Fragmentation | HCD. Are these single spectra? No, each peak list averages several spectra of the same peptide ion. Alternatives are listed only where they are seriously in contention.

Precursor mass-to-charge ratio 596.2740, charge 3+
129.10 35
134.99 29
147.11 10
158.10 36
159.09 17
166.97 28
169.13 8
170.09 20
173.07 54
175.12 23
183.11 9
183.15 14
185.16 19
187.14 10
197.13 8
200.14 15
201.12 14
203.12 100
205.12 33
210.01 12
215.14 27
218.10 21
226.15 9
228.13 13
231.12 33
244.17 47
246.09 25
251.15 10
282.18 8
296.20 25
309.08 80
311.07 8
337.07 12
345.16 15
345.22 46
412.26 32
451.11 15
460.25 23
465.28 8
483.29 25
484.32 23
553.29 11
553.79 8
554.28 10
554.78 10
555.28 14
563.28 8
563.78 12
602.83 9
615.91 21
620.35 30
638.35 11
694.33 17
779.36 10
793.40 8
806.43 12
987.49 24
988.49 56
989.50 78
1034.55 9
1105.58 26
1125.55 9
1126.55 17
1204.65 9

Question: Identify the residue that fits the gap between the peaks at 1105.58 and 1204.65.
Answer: Peak-to-peak difference 99.07; matches valine (V), residue mass 99.07.

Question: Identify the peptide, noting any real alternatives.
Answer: C[Cysteinyl]VNM[Oxidation]VADLWHAPAPK
Confidence: almost certain, 99%
Alternative assignments: none found

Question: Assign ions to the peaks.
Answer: y1-H2O+ 129.10 | y1+ 147.11 | imm W 159.09 | y2-H2O+ 226.15 | y2+ 244.17 | y4+ 412.26 | y5+ 483.29 | y10++ 553.29 | y10++ isotope 553.79 | y11++ 602.83 | y6+ 620.35 | y7+ 806.43 | y9+ 1034.55 | y10+ 1105.58 | y11+ 1204.65

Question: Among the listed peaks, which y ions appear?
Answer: y1, y2, y4, y5, y6, y7, y9, y10 and y11.

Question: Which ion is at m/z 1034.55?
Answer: The peak at m/z 1034.55 is assigned to y9+, which represents the last 9 residues (DLWHAPAPK), charge 1+.

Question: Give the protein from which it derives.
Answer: Glutamate decarboxylase alpha (gadA, P69908), residues 100 to 114; the same sequence is also encoded elsewhere (other genes: 1).